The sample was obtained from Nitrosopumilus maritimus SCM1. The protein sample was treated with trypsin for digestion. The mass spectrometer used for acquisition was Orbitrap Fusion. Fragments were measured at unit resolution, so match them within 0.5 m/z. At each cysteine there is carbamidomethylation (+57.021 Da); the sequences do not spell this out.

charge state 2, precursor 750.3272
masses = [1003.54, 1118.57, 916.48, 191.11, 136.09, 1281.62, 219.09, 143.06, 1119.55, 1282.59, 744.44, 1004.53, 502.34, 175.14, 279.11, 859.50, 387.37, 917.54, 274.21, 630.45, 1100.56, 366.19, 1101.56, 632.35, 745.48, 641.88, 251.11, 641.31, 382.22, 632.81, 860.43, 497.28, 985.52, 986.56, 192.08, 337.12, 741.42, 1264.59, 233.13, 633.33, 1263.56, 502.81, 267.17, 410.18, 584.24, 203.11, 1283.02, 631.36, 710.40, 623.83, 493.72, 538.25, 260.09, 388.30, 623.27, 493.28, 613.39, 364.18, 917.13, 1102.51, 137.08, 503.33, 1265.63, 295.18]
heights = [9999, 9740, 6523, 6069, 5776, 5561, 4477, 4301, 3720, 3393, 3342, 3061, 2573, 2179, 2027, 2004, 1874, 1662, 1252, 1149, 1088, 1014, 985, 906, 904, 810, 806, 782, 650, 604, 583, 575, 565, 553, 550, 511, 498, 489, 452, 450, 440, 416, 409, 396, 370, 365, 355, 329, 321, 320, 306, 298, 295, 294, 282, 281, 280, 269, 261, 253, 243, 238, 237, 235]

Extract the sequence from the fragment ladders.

The neutral mass is 1498.640 Da for the 2+ precursor at m/z 750.3272.

y series from the C-terminal end, starting value H2O + H+ (19.018):
y1 175.14: +156.12 = R
y2 274.21: +99.07 = V
y3 387.37: +113.16 = L/I
y4 502.34: +114.97 = D
y5 630.45: +128.11 = K/Q
y6 744.44: +113.99 = N
y7 859.50: +115.06 = D
y8 916.48: +56.98 = G
y9 1003.54: +87.06 = S
y10 1118.57: +115.03 = D
y11 1281.62: +163.05 = Y
MH+ - last y ion: 218.03 = perhaps A + F, or A + M(+15.99), or M + S (order unknown)

From the N-terminus, the b series, with one proton (1.007) as its origin:
b2 219.09: +218.08 = perhaps A + F, or A + M(+15.99), or M + S (order unknown)
b3 382.22: +163.13 = Y
b4 497.28: +115.06 = D
b5 584.24: +86.96 = S
b6 641.31: +57.07 = G

What the steps support is [218.08]YDSGDN(K/Q)DLVR; they leave the rest open. I and L are not distinguished.

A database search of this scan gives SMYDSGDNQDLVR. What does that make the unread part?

218.08: SM, 218.073 by calculation
The whole peptide comes to 1498.636 Da, against 1498.640 measured.

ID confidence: confident
What each peak is:
y9 1003.54
y10 1118.57
y8 916.48
a2 191.11
imm(Y) 136.09
y11 1281.62
b2 219.09
y10 iso1 1119.55
y11 iso1 1282.59
y6 744.44
y9 iso1 1004.53
y4 502.34
y1 175.14
y7 859.50
y3 387.37
y2 274.21
y5 630.45
y10-H2O 1100.56
y11-H2O++ 632.35
y6 iso1 745.48
b6 641.31
b3 382.22
y7 iso1 860.43
b4 497.28
y9-H2O 985.52
precursor-H2O++ 741.42
y11-NH3 1264.59
y11-H2O 1263.56
b5 584.24
y5 iso1 631.36
y3 iso1 388.30
b6-H2O 623.27
y5-NH3 613.39
b3-H2O 364.18
y11-NH3 iso1 1265.63